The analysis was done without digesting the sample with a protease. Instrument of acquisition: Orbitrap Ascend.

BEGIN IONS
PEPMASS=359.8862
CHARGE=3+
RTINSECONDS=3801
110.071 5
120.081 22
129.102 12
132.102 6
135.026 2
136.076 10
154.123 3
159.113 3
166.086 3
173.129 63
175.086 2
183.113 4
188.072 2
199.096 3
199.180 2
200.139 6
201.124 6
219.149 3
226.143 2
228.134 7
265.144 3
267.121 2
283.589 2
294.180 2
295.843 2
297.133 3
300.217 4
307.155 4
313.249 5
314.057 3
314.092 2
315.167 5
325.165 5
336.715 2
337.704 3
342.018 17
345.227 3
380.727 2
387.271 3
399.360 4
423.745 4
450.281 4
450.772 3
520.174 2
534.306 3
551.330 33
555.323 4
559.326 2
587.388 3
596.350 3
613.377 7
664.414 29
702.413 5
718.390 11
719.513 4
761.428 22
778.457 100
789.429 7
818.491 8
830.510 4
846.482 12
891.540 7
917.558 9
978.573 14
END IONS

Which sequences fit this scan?
VSLNLTRKF
Match confidence: 99%
Close rivals: none close

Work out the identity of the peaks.
166.086: y1 +F, 294.180: y2 +K, 450.281: y3 +R, 551.330: y4 +T, 664.414: y5 +L, 778.457: y6 +N, 891.540: y7 +L, 978.573: y8 +S, 534.306: y4-NH3, 761.428: y6-NH3, 380.727: y6-H2O++, 159.113: a2, 173.129: internal SL-CO, 183.113: internal SL-H2O, 200.139: internal LN-CO, 201.124: internal SL, 228.134: internal LN, 315.167: internal SLN, 120.081: immonium F
Likely interfering peptide: FVKDSIRLV/3 at m/z 359.55, with 387.271: y3, 587.388: y5, 702.413: y6, 830.510: y7, 846.482: b7